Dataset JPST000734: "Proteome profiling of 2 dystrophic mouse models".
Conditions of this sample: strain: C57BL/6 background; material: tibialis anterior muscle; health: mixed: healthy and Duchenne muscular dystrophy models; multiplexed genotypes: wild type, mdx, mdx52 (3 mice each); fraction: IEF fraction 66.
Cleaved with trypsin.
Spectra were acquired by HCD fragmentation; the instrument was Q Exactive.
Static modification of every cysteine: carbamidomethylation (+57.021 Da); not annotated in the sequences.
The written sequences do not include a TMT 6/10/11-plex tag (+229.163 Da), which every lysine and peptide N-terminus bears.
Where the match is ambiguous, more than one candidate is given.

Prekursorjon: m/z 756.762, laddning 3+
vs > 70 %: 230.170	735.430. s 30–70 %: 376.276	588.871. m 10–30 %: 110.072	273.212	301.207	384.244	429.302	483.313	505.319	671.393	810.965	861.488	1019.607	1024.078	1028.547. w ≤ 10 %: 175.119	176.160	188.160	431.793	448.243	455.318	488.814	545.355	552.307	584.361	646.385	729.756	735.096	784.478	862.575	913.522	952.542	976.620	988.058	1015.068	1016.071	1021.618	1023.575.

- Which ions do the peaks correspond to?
  cleaved tag at 230.170, a1+ at 273.212, b1+ at 301.207, y1+ at 376.276, b2-CH4SO+ at 384.244, y3++ at 431.793, b2+ at 448.243, b3-CH4SO+ at 483.313, y4++ at 488.814, y2+ at 505.319, y5++ at 545.355, b4-CH4SO+ at 584.361, y6++ at 588.871, y7++ at 646.385, b5-CH4SO+ at 671.393, precursor-CH4SO+++ at 735.430, b6-CH4SO+ at 784.478, y10++ at 810.965, y11++ at 861.488, y3+ at 862.575, b7-CH4SO+ at 913.522, y4+ at 976.620, b8-CH4SO+ at 1028.547

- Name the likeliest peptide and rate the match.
  AM[Oxidation]VTSLEDSLNKEK (prob. 0.99)

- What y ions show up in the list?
  y1, y2, y3, y4, y5, y6, y7, y10 and y11.

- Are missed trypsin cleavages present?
  1: after K12.